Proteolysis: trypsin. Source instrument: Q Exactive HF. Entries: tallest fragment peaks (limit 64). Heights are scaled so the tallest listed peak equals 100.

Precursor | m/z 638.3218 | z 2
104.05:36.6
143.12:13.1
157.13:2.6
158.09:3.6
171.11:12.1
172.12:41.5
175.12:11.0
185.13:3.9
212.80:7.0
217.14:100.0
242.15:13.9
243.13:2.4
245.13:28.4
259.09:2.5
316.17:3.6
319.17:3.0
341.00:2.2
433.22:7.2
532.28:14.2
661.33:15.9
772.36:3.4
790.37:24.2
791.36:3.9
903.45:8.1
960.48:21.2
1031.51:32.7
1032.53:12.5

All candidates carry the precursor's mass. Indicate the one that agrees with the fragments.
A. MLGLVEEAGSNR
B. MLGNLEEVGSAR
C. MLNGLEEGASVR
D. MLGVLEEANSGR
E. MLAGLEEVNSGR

Result: E, MLAGLEEVNSGR.

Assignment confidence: high
Identified fragments:
mz,ion
217.14,a2
104.05,imm M
1031.51,y10
245.13,b2
790.37,y7
960.48,y9
661.33,y6
532.28,y5
242.15,internal LAG
143.12,internal GL-CO
171.11,internal GL
175.12,y1
903.45,y8
433.22,y4
185.13,internal LA
158.09,y1-NH3
316.17,b3
772.36,y7-H2O
319.17,y3
157.13,internal LA-CO
259.09,internal EE
243.13,internal LE